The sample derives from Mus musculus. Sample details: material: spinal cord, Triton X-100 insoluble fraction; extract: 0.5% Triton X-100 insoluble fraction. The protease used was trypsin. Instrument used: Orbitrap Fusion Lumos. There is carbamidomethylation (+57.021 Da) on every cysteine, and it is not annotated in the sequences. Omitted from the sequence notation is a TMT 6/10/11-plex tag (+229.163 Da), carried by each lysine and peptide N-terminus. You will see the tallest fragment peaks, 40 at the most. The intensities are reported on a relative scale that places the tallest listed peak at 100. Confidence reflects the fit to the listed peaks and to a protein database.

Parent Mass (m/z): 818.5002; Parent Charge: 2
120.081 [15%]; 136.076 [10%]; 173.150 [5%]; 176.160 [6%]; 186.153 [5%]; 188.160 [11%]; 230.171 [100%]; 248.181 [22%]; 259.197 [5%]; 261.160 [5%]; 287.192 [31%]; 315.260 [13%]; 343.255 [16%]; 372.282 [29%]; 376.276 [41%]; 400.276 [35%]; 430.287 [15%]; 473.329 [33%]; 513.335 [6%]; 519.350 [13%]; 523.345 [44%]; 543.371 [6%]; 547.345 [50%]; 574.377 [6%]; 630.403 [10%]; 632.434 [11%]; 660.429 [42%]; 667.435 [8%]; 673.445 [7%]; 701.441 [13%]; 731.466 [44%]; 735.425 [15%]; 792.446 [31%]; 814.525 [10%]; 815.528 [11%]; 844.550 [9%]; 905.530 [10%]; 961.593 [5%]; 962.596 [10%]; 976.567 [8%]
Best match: GIFLAIGPDFK, 0.99
Precursor error: +3.5 ppm
Matched intensity: 70%
Bond coverage: 9 of 10
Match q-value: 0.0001
Protein match: Glycerophosphocholine cholinephosphodiesterase ENPP6 (Enpp6, Q8BGN3)
Organism: Mus musculus
Measured neutral mass: 1634.986 Da
Labelled peaks:
230.171 → tag ion
547.345 → b3
523.345 → y2
731.466 → b5
660.429 → b4
376.276 → y1
400.276 → b2
792.446 → y5
287.192 → b1
372.282 → a2
120.081 → imm. F
735.425 → y4
519.350 → a3
632.434 → a4
905.530 → y6
844.550 → b6
976.567 → y7
259.197 → a1
261.160 → internal-IF